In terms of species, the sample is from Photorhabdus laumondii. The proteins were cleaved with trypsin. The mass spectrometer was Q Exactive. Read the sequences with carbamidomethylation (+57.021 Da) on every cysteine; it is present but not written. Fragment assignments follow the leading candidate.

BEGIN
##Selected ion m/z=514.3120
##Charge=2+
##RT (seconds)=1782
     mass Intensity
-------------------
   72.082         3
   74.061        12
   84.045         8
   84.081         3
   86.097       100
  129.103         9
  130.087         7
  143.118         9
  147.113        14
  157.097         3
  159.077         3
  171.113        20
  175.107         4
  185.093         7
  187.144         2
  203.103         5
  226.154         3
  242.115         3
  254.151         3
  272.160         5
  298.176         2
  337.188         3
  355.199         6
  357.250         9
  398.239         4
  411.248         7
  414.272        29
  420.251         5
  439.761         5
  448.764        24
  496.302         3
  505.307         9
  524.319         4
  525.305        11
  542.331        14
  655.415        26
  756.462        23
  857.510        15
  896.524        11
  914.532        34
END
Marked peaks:
- 74.061: immonium T
- 84.045: immonium Q-NH3
- 84.081: immonium K-NH3
- 86.097: immonium L/I
- 129.103: y1-H2O
- 130.087: y1-NH3
- 143.118: a2
- 147.113: y1
- 159.077: int. GT
- 171.113: b2
- 175.107: int. TT-CO
- 185.093: int. TT-H2O
- 203.103: int. TT
- 254.151: b3-H2O
- 272.160: b3
- 355.199: b4-H2O
- 357.250: y3
- 414.272: y4
- 420.251: y8-H2O²⁺
- 448.764: y9-H2O²⁺
- 505.307: prec-H2O²⁺
- 525.305: y5-NH3
- 542.331: y5
- 655.415: y6
- 756.462: y7
- 857.510: y8
- 896.524: y9-H2O
- 914.532: y9
Hits:
1) LGTTLQGPLK	99%
Precursor error: +2.0 ppm; Share of listed intensity explained: 91%; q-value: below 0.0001; From protein: Superoxide dismutase (sodA, A0A6L9JLF5); Organism: Photorhabdus laumondii; Residues whose order the peaks leave open: P8-L9